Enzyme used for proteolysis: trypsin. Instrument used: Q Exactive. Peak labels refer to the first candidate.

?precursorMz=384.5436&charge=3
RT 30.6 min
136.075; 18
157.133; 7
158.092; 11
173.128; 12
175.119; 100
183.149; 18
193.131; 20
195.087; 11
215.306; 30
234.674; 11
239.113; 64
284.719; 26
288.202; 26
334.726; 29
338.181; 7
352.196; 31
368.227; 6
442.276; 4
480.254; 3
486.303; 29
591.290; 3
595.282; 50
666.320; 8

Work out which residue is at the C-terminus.
Arginine (R)

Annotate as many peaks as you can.
175.119: y_1 +R, 288.202: y_2 +I, 193.131: y_3++ +P, 486.303: y_4 +T, 239.113: b_2 +TH, 352.196: b_3 +L, 480.254: b_4 +Q, 595.282: b_5 +D, 666.320: b_6 +A, 158.092: y_1-NH3, 368.227: y_3-NH3

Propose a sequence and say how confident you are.
* THLQDATPIR: firm